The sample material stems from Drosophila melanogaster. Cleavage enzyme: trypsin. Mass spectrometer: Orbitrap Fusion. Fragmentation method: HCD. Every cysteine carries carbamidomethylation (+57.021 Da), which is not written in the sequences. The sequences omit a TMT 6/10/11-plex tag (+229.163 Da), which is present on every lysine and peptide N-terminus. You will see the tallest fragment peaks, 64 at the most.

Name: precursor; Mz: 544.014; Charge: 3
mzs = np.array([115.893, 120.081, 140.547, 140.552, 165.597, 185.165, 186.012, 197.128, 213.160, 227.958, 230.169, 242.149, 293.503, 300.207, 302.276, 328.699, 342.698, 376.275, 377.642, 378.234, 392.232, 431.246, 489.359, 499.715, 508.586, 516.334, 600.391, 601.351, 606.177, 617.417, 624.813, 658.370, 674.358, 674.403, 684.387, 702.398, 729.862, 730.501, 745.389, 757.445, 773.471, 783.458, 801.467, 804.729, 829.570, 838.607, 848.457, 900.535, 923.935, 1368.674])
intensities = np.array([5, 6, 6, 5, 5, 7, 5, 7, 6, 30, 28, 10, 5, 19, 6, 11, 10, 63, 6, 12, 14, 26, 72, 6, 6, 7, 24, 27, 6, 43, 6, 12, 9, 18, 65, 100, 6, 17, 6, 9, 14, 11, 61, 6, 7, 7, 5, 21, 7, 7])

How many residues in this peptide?
The peptide has 11 residues.

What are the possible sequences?
SNLGTVVLQLK
Probability: 0.99
Could also be: nothing close

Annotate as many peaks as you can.
- internal-VL-CO, 185.165
- internal-VL, 213.160
- whole tag, 230.169
- internal-LQ, 242.149
- y1, 376.275
- b2, 431.246
- y2, 489.359
- a3, 516.334
- b4, 601.351
- y3, 617.417
- a5, 674.403
- b5-H2O, 684.387
- b5, 702.398
- y4, 730.501
- a6, 773.471
- b6-H2O, 783.458
- b6, 801.467
- y5, 829.570
- b7, 900.535

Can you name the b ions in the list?
b2, b4, b5, b6 and b7.

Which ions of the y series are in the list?
y1, y2, y3, y4 and y5.

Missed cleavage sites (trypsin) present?
No.

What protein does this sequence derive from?
ATP-dependent RNA helicase DHX15 homolog (Dhx15, Q7K3M5), residues 438 to 448.